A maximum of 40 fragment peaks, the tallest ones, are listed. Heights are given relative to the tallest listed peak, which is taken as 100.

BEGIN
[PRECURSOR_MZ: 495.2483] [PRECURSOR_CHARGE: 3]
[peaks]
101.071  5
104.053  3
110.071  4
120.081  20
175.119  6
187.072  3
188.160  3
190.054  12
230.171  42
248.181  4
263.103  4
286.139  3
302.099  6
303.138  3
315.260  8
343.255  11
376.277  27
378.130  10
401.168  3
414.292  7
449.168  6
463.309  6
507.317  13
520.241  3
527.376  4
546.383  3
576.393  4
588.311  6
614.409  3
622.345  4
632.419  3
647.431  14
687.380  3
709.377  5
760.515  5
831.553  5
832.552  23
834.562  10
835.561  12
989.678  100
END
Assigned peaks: y1 +K(tmt) 376.277; y2 +M 507.317; y3 +D 622.345; y4 +S 709.377; b2 +FD 263.103; b3 +D 378.130; b4 +A 449.168; DAV internal 286.139; DDA internal 302.099; DDAV internal 401.168; immonium Q 101.071; immonium M 104.053; immonium F 120.081; intact tag 230.171
Assignment: FDDAVVQSDMK(tmt), 0.99
Mods: a TMT 6/10/11-plex tag on K11
Molecular formula: C61[13C]4H103N14[15N]O22S
Calculated mass: 1482.7227 Da
Error: +0.2 ppm
Matched intensity: 36%
Source protein: Heat shock cognate 71 kDa protein (HSPA8, P11142)
Location: 78-88
Precursor neutral mass: 1482.723 Da

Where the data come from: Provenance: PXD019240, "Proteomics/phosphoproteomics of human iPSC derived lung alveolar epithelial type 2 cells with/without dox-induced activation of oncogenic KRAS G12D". The analysed material came from Homo sapiens. Sample conditions: strain: iPSC line with NKX2-1 GFP and SFTPC tdTomato reporters; material: iPSC-derived alveolar epithelial type 2 cells; genotype: doxycycline-inducible KRAS G12D in AAVS1; extract: whole proteome; tmt mix: doxycycline vs vehicle. Digestion was done with trypsin. The mass spectrometer was Q Exactive HF-X. The peak lists were processed by MaxQuant, which moves fragments of known charge to their 1+ m/z.